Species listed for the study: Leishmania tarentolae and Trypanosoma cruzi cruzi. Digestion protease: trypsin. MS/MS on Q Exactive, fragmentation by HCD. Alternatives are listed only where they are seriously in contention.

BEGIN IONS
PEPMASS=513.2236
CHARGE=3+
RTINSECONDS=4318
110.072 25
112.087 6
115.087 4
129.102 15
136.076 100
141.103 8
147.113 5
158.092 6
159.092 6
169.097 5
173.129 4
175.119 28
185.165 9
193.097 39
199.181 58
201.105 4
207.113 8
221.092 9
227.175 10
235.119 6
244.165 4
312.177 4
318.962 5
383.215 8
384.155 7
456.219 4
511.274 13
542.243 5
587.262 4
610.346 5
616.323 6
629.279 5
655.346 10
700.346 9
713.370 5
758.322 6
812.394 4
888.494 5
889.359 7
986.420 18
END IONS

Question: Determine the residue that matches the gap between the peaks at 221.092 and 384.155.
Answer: That is a gap of 163.063, so it matches tyrosine (Y) (residue mass 163.063).

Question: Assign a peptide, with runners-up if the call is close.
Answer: GYYAPPMEGEHMR
Probability: 99%

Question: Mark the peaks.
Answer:
- immonium H, 110.072
- immonium R-NH3, 112.087
- immonium Y, 136.076
- internal AP-CO, 141.103
- y1-NH3, 158.092
- internal AP, 169.097
- y1, 175.119
- a2, 193.097
- b2, 221.092
- b3, 384.155
- y9++, 542.243
- y5, 629.279
- y6, 758.322
- y7, 889.359
- y8, 986.420

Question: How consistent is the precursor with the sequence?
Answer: 0.0 ppm, based on a calculated m/z of 513.2236.

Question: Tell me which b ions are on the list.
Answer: b2 and b3.